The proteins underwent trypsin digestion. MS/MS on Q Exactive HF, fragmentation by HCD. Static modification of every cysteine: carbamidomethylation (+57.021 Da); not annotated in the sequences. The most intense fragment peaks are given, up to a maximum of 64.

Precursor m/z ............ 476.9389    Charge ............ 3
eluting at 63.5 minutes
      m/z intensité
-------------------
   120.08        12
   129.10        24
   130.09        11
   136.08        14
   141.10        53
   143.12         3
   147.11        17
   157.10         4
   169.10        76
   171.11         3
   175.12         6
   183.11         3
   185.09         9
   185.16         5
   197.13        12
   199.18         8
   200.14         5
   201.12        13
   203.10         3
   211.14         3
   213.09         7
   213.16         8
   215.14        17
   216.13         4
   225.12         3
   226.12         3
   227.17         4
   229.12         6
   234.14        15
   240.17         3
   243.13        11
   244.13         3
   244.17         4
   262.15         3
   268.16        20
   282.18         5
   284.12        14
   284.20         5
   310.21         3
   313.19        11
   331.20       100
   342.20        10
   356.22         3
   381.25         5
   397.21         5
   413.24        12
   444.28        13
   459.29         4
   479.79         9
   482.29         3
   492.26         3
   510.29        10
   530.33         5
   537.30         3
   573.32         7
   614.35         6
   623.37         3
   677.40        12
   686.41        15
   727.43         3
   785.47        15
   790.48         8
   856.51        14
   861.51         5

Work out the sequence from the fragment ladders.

Precursor neutral mass is 1427.795 Da (m/z 476.9389, charge state 3+).

y ladder, starting at 19.018 for water plus a proton, read from the C-terminus:
y1 147.11: +128.09 = K
y2 234.14: +87.03 = S
y3 331.20: +97.06 = P
y4 459.29: +128.09 = K
y5 530.33: +71.04 = A
y6 677.40: +147.07 = F
y7 790.48: +113.08 = L/I
y8 861.51: +71.03 = A
The whole peptide (MH+) lies 567.29 above the last y ion, matching residues not identified by this step

Start at 1.007 (a proton) and follow the b series from the N-terminus:
b2 243.13: +242.12 = maybe E + L/I, or K + N; order not shown
b3 356.22: +113.09 = L/I

b 356.22 plus y 861.51 differs from the neutral mass plus two protons by 212.08 = maybe D + P; order not shown

Reading, N- to C-terminus: {242.12}L{212.08}ALFAKPSK (unresolved stretches are given as masses). Each L may be isoleucine.

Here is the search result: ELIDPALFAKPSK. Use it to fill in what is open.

242.12: EL, 242.127 by calculation
212.08: DP, 212.080 by calculation
Whole peptide: calculated 1427.802 Da, measured 1427.795.

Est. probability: 0.99
Peak identities:
120.08  Imm-F
129.10  y1-H2O
130.09  y1-NH3
147.11  y1
157.10  y3-H2O^2+
215.14  a2
216.13  y2-H2O
225.12  b2-H2O
234.14  y2
243.13  b2
282.18  int. PAL
284.12  int. DPA
313.19  y3-H2O
331.20  y3
342.20  int. LID
356.22  b3
397.21  int. IDPA
459.29  y4
479.79  y9^2+
530.33  y5
537.30  y10^2+
677.40  y6
790.48  y7
861.51  y8